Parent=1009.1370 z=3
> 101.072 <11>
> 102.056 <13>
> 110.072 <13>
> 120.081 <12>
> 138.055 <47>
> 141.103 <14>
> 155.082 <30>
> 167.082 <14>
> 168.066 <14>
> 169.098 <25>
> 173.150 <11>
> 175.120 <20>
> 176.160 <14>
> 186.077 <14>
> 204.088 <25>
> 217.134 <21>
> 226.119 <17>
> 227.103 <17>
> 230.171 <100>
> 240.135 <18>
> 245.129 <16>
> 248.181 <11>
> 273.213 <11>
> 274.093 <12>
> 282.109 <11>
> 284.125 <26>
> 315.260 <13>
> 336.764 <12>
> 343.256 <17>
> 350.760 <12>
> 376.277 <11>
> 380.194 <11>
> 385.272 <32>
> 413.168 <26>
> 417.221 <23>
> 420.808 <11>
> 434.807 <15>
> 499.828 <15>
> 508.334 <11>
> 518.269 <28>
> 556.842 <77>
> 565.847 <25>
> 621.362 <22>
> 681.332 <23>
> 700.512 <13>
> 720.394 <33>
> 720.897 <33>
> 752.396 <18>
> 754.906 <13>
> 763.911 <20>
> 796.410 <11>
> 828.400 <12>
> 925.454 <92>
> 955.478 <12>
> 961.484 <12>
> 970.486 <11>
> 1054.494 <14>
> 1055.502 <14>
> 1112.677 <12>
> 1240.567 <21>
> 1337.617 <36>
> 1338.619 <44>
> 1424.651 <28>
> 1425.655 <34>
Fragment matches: 175.120 (y1 +R), 417.221 (y4 +GQG), 518.269 (y5 +T), 681.332 (y6 +Y), 828.400 (y7 +F), 925.454 (y8 +P), 1054.494 (y9 +E), 1240.567 (y11 +GE), 1337.617 (y12 +P), 1424.651 (y13 +S), 343.256 (b1 +[TMT6plex]-L), 700.512 (b2 +K[TMT6plex]), 350.760 (b2^2), 385.272 (b3-H3PO4^2), 434.807 (b4-H3PO4^2), 1112.677 (b6-H3PO4), 556.842 (b6-H3PO4^2), 621.362 (b7-H3PO4^2), 752.396 (b9-H3PO4^2), 315.260 (a1), 284.125 (int PGE), 413.168 (int PGEE), 101.072 (immonium Q), 102.056 (immonium E), 120.081 (immonium F), 230.171 (intact tag), 1055.502 (y9 M+1), 1338.619 (y12 M+1), 1425.655 (y13 M+1)
ID: [TMT6plex]-LK[TMT6plex]S[Phospho]VEDEM[Oxidation]DSPGEEPFYTGQGR [very strong]
Modifications: a TMT 6/10/11-plex tag on the N-terminus, a TMT 6/10/11-plex tag on K2, phosphorylation on S3 and oxidation on M8 | Monoisotopic mass: 3024.3829 Da | Protein match: Nuclear factor 1 A-type (Nfia, Q02780) | Observed mass: 3024.389 Da

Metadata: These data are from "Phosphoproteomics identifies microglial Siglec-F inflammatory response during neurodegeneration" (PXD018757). Sample source (organism): Mus musculus. Experimental condition: method: TMT labelled, phosphopeptide enrichment, LC-MS/MS. Enzyme used for proteolysis: trypsin. Fragmentation was carried out by HCD.